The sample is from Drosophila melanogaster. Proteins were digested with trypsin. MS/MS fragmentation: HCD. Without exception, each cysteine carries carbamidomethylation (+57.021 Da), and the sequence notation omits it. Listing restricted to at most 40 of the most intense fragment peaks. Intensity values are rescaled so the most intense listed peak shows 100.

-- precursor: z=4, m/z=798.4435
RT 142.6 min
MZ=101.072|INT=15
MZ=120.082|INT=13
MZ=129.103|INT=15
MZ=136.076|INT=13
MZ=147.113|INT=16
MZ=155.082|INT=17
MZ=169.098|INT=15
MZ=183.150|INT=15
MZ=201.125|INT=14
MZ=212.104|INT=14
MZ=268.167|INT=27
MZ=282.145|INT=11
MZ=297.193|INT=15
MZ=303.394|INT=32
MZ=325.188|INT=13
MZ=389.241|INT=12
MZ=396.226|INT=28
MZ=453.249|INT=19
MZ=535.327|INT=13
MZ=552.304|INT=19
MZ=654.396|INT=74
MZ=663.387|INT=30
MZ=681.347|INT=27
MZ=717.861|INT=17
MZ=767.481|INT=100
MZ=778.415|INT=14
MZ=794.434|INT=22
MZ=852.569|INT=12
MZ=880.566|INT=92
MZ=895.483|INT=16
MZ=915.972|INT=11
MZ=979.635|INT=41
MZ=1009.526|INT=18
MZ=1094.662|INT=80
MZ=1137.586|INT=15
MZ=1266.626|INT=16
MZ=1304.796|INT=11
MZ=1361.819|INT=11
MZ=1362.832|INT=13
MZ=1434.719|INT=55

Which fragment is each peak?
imm. Q at 101.072; y1-H2O at 129.103; imm. Y at 136.076; y1 at 147.113; int GP at 155.082; int PA at 169.098; int GPG at 212.104; int PLG at 268.167; int LGPG at 325.188; y3 at 389.241; int PGLQ at 396.226; int PLGPGL at 535.327; y4 at 552.304; b6 at 654.396; y5 at 681.347; y12(2+) at 717.861; b7 at 767.481; y6 at 794.434; a8 at 852.569; b8 at 880.566; y7 at 895.483; b9 at 979.635; y8 at 1009.526; b10 at 1094.662; y9 at 1137.586; y10 at 1266.626; b12 at 1304.796; b13 at 1361.819; b13 iso1 at 1362.832; y12 at 1434.719

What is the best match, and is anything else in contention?
RLGIVDLLVDPLGPGLQPAEQNTIEYLEK [high]

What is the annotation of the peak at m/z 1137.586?
The peak at m/z 1137.586 is assigned to y9, which represents the last 9 residues (QNTIEYLEK), charge 1+.

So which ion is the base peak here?
m/z 767.481 represents b7, namely the first 7 residues (RLGIVDL), charge 1+.